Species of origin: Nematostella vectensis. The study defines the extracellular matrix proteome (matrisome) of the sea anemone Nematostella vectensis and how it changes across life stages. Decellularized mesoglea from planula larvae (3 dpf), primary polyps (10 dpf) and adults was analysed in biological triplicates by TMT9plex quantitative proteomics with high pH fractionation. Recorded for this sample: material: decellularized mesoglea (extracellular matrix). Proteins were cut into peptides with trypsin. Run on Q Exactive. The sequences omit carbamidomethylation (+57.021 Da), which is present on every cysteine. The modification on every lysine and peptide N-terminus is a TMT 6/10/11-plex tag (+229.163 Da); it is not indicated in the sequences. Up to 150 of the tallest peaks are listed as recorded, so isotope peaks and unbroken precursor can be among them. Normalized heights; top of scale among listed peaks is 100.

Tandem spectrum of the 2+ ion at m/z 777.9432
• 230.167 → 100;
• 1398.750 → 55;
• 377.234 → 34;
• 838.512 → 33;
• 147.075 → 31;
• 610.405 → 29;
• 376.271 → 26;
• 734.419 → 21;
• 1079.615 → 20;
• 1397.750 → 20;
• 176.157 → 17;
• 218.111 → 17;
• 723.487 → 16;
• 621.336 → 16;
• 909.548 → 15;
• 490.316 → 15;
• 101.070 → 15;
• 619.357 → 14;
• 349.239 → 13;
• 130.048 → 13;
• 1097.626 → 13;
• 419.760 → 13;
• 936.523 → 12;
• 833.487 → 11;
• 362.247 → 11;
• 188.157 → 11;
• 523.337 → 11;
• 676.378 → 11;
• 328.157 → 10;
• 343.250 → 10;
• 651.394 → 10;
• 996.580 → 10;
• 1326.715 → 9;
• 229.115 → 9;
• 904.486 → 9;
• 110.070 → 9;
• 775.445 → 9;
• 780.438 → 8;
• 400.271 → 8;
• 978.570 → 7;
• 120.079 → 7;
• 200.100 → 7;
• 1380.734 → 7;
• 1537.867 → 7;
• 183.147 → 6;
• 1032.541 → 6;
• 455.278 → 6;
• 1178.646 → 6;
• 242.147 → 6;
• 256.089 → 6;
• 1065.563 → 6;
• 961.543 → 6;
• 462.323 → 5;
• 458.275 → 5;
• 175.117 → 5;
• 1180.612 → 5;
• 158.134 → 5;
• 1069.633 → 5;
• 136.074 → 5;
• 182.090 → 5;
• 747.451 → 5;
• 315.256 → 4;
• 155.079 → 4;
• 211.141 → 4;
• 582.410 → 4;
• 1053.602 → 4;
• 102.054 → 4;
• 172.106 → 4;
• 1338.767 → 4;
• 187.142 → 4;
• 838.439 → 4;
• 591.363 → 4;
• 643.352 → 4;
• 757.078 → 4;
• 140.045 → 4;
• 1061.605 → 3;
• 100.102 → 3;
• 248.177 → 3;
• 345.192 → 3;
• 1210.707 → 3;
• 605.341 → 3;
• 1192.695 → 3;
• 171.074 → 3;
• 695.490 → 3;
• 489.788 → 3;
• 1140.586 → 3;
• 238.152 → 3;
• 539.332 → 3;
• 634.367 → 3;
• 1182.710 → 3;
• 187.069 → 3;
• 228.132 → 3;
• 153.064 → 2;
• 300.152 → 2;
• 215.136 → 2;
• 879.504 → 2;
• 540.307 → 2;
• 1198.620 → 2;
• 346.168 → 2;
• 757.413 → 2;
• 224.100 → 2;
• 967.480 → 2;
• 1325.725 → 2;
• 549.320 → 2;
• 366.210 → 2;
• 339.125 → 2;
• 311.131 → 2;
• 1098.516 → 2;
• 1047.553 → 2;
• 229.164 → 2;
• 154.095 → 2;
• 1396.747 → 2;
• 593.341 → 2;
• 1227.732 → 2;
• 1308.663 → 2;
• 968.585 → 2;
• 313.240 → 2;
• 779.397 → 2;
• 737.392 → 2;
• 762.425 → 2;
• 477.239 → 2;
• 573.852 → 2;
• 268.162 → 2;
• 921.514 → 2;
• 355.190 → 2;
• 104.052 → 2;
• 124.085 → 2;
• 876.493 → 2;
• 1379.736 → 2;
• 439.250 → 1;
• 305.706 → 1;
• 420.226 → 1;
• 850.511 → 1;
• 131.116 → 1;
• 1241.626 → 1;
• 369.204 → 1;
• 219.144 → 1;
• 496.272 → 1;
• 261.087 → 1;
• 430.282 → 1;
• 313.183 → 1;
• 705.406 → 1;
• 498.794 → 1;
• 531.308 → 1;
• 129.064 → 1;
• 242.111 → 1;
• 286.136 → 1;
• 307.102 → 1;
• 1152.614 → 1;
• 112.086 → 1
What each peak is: 376.271 [y1] | 523.337 [y2] | 651.394 [y3] | 780.438 [y4] | 879.504 [y5] | 936.523 [y6] | 1065.563 [y7] | 1178.646 [y8] | 377.234 [b1] | 490.316 [b2] | 619.357 [b3] | 676.378 [b4] | 775.445 [b5] | 904.486 [b6] | 1032.541 [b7] | 634.367 [y3-NH3] | 762.425 [y4-H2O] | 1047.553 [y7-H2O] | 349.239 [a1] | 462.323 [a2] | 591.363 [a3] | 747.451 [a5] | 876.493 [a6] | 286.136 [int EGV] | 300.152 [int LEG] | 101.070 [imm(Q)] | 102.054 [imm(E)] | 120.079 [imm(F)] | 230.167 [whole tag]
Matches:
* FLEGVEQFK: high
Molecular formula: C68[13C]8H117N13[15N]2O19
Calculated mass: 1553.8859 Da
Explained intensity: 33%
Backbone bonds with an ion: 8 of 8
Protein match: Guanylate-binding protein (NEMVEDRAFT_v1g200212, A7RPM0)
Protein positions: 163-171
Observed mass: 1553.872 Da
Stretches of unproven order: none